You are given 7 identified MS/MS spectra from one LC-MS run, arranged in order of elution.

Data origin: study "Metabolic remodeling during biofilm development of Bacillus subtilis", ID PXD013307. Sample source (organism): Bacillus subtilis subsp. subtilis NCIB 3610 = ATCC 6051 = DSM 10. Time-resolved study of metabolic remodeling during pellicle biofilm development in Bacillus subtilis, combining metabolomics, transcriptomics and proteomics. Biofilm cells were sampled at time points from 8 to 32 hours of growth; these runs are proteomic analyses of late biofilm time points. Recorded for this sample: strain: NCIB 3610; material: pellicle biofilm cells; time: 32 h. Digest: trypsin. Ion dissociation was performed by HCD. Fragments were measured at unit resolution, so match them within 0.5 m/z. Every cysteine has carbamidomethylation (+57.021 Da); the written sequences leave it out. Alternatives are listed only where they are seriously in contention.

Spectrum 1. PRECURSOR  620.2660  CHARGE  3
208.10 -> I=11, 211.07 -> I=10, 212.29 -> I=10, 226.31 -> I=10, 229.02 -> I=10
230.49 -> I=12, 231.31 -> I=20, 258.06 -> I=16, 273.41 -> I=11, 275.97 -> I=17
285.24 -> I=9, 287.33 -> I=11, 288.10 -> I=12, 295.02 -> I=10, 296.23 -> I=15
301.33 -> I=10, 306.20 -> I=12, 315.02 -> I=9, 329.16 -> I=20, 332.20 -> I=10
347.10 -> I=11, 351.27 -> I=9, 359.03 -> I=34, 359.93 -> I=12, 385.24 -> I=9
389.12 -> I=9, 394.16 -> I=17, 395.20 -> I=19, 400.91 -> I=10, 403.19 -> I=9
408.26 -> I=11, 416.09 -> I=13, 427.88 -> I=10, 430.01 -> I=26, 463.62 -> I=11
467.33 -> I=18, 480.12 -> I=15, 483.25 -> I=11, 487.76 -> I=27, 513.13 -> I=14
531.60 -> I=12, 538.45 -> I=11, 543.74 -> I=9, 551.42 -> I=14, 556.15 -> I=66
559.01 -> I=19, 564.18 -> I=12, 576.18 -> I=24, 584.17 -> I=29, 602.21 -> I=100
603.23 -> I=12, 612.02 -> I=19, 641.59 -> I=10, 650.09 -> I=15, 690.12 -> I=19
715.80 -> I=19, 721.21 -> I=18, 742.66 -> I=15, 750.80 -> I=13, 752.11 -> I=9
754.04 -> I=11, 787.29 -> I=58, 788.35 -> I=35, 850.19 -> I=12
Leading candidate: DDQANNDGNKPPSDESR [90%]
Formula: C71H111N25O34
Monoisotopic mass: 1857.7725 Da
Error: +2.0 ppm
Intensity explained: 19%
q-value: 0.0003
Fragment ions: {"b3": 359.03, "b3 13C": 359.93, "b4": 430.01, "y10²⁺ or y15³⁺": 543.74, "y6": 690.12, "y14²⁺": 750.80, "y7": 787.29, "y7 13C": 788.35}

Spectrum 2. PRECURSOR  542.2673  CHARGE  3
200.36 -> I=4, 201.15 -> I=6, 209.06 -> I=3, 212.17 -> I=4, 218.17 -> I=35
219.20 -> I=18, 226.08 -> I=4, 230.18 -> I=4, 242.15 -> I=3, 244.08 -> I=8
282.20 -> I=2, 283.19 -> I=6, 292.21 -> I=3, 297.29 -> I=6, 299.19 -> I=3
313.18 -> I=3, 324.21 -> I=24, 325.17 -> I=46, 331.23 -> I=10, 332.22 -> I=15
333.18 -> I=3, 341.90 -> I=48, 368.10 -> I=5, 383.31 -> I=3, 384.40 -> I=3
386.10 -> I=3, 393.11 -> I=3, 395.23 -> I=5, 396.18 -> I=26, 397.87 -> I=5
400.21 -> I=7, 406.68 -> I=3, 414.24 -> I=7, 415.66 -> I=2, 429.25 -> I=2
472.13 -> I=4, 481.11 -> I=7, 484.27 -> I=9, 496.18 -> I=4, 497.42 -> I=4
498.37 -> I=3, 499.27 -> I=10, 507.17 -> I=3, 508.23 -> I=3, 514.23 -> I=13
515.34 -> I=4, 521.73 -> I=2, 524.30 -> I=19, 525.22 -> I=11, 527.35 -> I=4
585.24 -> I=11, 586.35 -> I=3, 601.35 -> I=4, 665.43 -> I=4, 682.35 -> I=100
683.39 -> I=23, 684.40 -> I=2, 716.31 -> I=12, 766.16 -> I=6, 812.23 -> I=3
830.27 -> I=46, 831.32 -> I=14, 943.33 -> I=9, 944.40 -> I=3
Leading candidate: HAM(ox)GTSDNIPANPKR [99%]
Formula: C66H109N23O23S
Monoisotopic mass: 1623.7787 Da
Error: +0.8 ppm
Intensity explained: 47%
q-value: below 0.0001
Fragment ions: {"b2": 209.06, "y6²⁺": 341.90, "y3": 400.21, "b8²⁺": 415.66, "b9²⁺": 472.13, "b14³⁺": 484.27, "y4": 514.23, "y4 13C": 515.34, "y5": 585.24, "y5 13C": 586.35, "y6": 682.35, "y6 13C": 683.39, "b7": 716.31, "b8-H2O": 812.23, "b8": 830.27, "b8 13C": 831.32, "b9": 943.33, "b9 13C": 944.40}

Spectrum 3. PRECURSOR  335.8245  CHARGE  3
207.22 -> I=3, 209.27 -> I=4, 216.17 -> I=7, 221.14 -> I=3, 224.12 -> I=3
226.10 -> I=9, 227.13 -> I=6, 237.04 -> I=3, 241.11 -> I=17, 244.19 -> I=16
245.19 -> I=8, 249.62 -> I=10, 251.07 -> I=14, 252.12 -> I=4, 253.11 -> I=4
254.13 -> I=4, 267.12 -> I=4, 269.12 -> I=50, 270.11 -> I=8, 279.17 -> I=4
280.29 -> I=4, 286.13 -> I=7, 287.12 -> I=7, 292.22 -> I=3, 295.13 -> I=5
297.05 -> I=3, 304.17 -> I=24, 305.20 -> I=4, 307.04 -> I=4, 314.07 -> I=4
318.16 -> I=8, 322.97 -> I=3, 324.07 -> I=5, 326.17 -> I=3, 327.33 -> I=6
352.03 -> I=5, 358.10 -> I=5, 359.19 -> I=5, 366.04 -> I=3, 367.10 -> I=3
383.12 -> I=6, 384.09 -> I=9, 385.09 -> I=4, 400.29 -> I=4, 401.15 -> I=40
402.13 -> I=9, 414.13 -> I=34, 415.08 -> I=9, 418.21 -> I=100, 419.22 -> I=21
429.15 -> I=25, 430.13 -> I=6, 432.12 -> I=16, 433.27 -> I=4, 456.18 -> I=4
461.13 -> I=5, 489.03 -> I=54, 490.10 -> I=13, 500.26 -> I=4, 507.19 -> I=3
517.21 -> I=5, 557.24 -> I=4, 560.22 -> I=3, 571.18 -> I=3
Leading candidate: HMYGVNER [99%]
Formula: C42H64N14O13S
Monoisotopic mass: 1004.4498 Da
Error: +1.9 ppm
Intensity explained: 50%
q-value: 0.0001
Fragment ions: {"a2": 241.11, "b2-H2O": 251.07, "b2": 269.12, "y2": 304.17, "y3-NH3": 401.15, "y3-NH3 13C": 402.13, "b3-H2O": 414.13, "b3-H2O 13C": 415.08, "y3": 418.21, "y3 13C": 419.22, "b3": 432.12, "b3 13C": 433.27}

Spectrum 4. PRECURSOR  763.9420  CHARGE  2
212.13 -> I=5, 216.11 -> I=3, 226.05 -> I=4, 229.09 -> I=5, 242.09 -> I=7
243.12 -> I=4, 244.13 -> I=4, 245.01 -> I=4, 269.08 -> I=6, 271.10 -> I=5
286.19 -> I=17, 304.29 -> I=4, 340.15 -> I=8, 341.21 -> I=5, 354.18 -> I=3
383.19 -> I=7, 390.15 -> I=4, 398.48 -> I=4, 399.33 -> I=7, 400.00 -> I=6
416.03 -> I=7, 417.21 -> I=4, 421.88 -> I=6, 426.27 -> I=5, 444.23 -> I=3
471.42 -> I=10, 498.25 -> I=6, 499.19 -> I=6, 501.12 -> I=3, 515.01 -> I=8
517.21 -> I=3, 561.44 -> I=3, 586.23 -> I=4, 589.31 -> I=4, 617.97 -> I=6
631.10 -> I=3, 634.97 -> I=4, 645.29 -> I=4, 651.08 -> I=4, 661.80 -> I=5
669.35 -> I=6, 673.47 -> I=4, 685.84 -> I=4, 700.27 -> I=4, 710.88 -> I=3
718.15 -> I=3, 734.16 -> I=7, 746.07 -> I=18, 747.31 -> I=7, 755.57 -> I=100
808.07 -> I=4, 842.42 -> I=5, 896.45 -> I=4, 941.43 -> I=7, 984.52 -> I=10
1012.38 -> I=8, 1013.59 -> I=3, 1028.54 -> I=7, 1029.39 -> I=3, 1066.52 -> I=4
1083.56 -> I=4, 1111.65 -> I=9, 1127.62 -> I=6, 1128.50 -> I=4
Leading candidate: RNEVSQQVAVLKR [99%]
Formula: C64H115N23O20
Monoisotopic mass: 1525.8689 Da
Error: +0.4 ppm
Intensity explained: 25%
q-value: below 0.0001
Fragment ions: {"b2": 271.10, "y2-NH3": 286.19, "b3-NH3": 383.19, "b3": 400.00, "y8²⁺ or b8²⁺": 471.42, "b4": 499.19, "y9²⁺ or y4": 515.01, "b7": 842.42, "a9": 984.52, "b9": 1012.38, "y9": 1028.54, "y9 13C": 1029.39, "b10": 1111.65, "y10": 1127.62, "y10 13C": 1128.50}

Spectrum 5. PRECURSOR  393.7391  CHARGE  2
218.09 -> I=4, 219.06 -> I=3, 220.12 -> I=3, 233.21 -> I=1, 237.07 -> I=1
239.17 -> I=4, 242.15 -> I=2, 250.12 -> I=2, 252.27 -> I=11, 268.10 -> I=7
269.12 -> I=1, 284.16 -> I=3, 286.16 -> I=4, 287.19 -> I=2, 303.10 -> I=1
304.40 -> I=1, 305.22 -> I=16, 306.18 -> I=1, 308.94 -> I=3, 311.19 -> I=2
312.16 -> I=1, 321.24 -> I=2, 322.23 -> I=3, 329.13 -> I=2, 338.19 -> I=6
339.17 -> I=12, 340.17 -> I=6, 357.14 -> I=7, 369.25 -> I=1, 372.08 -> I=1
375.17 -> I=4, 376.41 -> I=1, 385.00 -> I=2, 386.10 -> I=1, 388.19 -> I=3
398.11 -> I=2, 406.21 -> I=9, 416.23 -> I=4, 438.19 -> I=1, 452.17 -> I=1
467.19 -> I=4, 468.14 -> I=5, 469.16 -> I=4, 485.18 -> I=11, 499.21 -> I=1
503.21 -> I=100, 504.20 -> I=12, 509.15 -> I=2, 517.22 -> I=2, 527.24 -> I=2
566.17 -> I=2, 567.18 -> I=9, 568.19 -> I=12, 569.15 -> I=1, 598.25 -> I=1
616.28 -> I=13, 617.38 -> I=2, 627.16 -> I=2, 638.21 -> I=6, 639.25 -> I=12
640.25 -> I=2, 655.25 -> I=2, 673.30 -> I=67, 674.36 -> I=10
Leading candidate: IGLPTSAK [98%]
Formula: C35H63N9O11
Monoisotopic mass: 785.4647 Da
Error: -1.3 ppm
Intensity explained: 61%
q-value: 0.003
Fragment ions: {"y2": 218.09, "y5²⁺": 252.27, "b3": 284.16, "y3": 305.22, "y4-H2O": 388.19, "y4": 406.21, "y5-H2O": 485.18, "y5": 503.21, "y5 13C": 504.20, "y6": 616.28, "y6 13C": 617.38, "y7": 673.30, "y7 13C": 674.36}

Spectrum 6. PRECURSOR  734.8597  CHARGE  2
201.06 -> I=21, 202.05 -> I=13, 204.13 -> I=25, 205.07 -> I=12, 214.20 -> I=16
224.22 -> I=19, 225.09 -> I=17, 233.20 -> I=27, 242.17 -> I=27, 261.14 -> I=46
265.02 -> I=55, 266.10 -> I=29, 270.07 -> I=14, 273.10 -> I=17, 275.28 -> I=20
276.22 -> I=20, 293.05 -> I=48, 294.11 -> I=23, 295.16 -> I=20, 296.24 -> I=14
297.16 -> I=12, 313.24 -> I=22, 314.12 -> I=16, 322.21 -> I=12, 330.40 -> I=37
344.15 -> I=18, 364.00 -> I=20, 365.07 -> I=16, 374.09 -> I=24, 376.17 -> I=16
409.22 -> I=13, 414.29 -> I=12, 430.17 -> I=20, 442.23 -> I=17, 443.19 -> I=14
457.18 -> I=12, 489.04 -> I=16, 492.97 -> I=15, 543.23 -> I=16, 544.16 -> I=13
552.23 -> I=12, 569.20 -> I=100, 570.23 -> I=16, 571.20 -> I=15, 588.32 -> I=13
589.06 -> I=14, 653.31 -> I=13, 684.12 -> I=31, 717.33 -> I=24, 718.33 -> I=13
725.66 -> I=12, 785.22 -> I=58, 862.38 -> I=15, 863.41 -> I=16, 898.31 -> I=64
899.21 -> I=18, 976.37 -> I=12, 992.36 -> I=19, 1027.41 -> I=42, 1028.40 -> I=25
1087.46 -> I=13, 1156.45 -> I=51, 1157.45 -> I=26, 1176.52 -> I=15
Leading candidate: KLAEELTDCSFR [99%]
Formula: C62H101N17O22S
Monoisotopic mass: 1467.7028 Da
Error: +1.4 ppm
Intensity explained: 41%
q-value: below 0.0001
Fragment ions: {"a2": 214.20, "b2": 242.17, "b3": 313.24, "y2": 322.21, "y3": 409.22, "a4": 414.29, "b4": 442.23, "a5": 543.23, "y4": 569.20, "y4 13C": 570.23, "b5": 571.20, "y5": 684.12, "precursor-H2O²⁺": 725.66, "y6": 785.22, "y7": 898.31, "y7 13C": 899.21, "y8": 1027.41, "y8 13C": 1028.40, "y9": 1156.45, "y9 13C": 1157.45}

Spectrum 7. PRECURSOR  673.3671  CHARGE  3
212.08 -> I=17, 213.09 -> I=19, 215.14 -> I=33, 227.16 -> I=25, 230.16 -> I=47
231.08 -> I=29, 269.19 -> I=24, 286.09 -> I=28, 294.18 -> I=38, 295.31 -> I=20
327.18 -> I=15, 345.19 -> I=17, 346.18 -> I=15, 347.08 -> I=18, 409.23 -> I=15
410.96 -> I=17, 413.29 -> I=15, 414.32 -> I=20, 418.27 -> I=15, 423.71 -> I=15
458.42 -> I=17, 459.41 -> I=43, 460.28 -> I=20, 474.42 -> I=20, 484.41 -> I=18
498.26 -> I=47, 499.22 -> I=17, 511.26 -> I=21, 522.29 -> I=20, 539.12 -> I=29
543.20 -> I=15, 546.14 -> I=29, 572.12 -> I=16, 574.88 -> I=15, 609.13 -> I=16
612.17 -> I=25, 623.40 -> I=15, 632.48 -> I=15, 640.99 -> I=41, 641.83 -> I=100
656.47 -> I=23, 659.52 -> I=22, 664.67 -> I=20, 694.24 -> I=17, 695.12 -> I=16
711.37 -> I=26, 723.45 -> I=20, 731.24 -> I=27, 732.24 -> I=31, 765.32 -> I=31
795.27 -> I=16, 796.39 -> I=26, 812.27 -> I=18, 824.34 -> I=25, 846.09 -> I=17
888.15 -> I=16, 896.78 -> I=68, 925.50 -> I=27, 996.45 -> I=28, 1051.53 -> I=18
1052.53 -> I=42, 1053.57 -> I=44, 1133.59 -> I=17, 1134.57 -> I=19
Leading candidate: LITTNDNIHALAFYQKR [99%]
Formula: C91H144N26O26
Monoisotopic mass: 2017.0745 Da
Error: +2.5 ppm
Intensity explained: 20%
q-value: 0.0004
Fragment ions: {"b4²⁺": 215.14, "b2": 227.16, "y3-H2O": 413.29, "y3-NH3": 414.32, "b5": 543.20, "y5-H2O": 723.45, "y13²⁺ or y6-NH3": 795.27, "y6": 812.27, "y14²⁺": 846.09, "y15²⁺": 896.78, "y7": 925.50, "y8": 996.45, "y9": 1133.59}